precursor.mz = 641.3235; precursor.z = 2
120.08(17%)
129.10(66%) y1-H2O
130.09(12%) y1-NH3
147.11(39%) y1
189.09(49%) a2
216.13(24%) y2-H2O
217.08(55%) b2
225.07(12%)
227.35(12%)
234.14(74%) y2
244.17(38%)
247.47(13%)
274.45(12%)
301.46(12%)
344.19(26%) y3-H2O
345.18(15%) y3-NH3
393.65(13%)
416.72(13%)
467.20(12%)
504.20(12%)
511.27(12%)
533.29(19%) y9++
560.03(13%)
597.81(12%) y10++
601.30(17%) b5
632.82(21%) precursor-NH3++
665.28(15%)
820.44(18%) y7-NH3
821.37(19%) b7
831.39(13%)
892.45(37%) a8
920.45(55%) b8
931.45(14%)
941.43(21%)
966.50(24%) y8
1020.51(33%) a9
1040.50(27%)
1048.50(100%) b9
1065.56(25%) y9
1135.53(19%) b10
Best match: SEVERYGVQSK 0.99
Modified residues: none
Calculated mass: 1280.6361 Da
Precursor error: -2.8 ppm
Share of listed intensity explained: 73%
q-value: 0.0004
Source protein: cytochrome-c oxidase (Fjoh_2537, A5FGW0)
Neutral mass: 1280.632 Da

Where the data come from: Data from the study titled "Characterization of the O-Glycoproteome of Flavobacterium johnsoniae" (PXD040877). Sample organism: Flavobacterium johnsoniae UW101. Recorded for this sample: strain: UW101; extract: SDS-PAGE gel bands, trypsin digest. Digestion: trypsin. Instrument: Orbitrap Fusion Lumos.